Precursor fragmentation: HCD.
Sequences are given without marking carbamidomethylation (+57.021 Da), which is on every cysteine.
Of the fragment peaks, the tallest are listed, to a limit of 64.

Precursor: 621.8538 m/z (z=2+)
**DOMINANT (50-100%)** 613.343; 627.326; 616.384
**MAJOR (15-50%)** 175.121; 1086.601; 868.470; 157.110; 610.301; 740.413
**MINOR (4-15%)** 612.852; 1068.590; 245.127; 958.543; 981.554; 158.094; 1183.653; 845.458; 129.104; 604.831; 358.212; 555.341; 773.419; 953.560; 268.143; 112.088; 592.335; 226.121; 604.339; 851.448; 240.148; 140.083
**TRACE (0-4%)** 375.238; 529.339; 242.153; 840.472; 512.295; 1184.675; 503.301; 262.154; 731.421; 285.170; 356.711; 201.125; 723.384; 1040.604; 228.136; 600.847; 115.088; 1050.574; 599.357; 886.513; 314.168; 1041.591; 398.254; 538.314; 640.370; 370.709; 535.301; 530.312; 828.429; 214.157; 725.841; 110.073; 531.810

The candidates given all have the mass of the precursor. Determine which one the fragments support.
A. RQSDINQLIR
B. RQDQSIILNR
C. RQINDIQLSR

C
Matched b and y ions: 6 for A, 5 for B and 18 for C.

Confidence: confident
Fragment annotation: [(112.09, "immonium R-NH3"), (157.11, "y1-H2O"), (158.09, "y1-NH3"), (175.12, "y1"), (201.13, "int. LS"), (214.16, "int. QI-CO"), (228.14, "int. IN"), (242.15, "int. QI"), (245.13, "y2-NH3"), (262.15, "y2"), (268.14, "b2-NH3"), (285.17, "b2"), (314.17, "b5^2"), (358.21, "y3-NH3"), (370.71, "b6^2"), (375.24, "y3"), (398.25, "b3"), (503.30, "y4"), (512.30, "b4"), (599.36, "y5-NH3"), (610.30, "b5-NH3"), (612.85, "parent-H2O^2"), (613.34, "parent-NH3^2"), (616.38, "y5"), (627.33, "b5"), (723.38, "b6-NH3"), (731.42, "y6"), (740.41, "b6"), (828.43, "y7-NH3"), (840.47, "a7"), (845.46, "y7"), (851.45, "b7-NH3"), (868.47, "b7"), (953.56, "a8"), (958.54, "y8"), (981.55, "b8"), (1050.57, "b9-H2O"), (1068.59, "b9"), (1086.60, "y9")]